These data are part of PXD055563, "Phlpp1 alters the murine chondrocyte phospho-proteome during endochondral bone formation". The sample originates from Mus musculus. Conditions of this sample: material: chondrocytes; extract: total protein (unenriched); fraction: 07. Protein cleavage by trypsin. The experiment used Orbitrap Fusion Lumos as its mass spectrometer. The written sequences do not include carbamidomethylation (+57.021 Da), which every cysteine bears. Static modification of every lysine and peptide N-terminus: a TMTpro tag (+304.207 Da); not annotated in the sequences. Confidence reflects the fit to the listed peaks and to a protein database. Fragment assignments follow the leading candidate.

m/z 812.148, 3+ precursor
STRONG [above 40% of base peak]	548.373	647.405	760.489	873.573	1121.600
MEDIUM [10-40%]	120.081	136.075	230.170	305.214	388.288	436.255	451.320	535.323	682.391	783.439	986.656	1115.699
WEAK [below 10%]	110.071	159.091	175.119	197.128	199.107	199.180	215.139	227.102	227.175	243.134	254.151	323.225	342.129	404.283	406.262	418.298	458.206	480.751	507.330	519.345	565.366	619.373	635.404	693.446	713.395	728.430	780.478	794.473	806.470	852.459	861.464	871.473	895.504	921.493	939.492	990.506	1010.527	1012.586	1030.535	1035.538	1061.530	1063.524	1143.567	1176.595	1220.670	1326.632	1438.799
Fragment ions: y3 +KEL (693.446), y4 +S (780.478), y5 +D (895.504), y7 +PE (1121.600), y8 +V (1220.670), b1 +T (406.262), b2 +L (519.345), b3 +Q (647.405), b4 +I (760.489), b5 +I (873.573), b6 +L (986.656), b7 +E (1115.699), y2-H2O (243.134), p-NH3+++ (806.470), int. VP (197.128), int. PE-CO (199.107), int. II-CO (199.180), int. PE (227.102), int. II (227.175), int. PED (342.129), int. PEDSK (861.464), int. PEDSKE (990.506), cleaved tag (305.214)
Best hit: TLQIILEVVPEDSKEL
Estimated probability: 99%
Modified residues: only the fixed ones | Molecular formula: C98[13C]14H190N20[15N]4O34 | Monoisotopic mass: 2433.4227 Da | Explained intensity: 49% | Source protein: Cystine/glutamate transporter (Slc7a11, Q9WTR6) | Location: 487-502 | Protein's organism: Mus musculus | Residues the ladder does not order: P10-E11, K14-L16